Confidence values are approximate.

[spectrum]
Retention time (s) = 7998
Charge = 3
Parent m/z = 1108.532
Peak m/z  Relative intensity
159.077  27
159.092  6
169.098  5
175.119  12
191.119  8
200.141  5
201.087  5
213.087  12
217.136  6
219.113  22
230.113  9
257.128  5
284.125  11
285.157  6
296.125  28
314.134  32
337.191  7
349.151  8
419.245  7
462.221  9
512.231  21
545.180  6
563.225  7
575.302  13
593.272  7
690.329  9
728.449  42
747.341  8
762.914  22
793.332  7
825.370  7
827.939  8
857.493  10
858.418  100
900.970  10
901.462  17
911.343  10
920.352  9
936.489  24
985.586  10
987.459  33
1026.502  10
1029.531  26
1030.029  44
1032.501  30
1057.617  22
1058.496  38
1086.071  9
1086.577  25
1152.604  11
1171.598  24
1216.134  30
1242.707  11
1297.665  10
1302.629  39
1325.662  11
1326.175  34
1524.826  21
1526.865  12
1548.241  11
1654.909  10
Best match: TGAPDTMGYQMIWAFEGPEGQAKEPVLLMR (high, 90%)
Share of listed intensity explained: 36% | Species: Ruegeria pomeroyi | Measured neutral mass: 3322.574 Da | Residues the ladder does not order: T1-G2, P4-M7, G8-M11, F15-E16, G17-A22, P25-L27, L28-M29
What each peak is: y1 +R = 175.119 | y3 +LM = 419.245 | y6 +PVL = 728.449 | y7 +E = 857.493 | y8 +K = 985.586 | y14 = 1524.826 | y14++ = 762.914 | y16++ +FE = 900.970 | y17++ +A = 936.489 | y18++ +W = 1029.531 | y19++ +I = 1086.071 | y23++ = 1325.662 | b2 +TG = 159.077 | b3 +A = 230.113 | internal-APD = 284.125 | internal-PDT-H2O = 296.125 | internal-PDT = 314.134 | internal-GYQ = 349.151 | imm(W) = 159.092 | y18++ M+1 = 1030.029

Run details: The study's record names Alteromonas macleodii and Ruegeria pomeroyi DSS-3. Experimental condition: strain: DSS-3; material: cells; medium: acetate. The protein sample was treated with trypsin for digestion. Run on Orbitrap Fusion.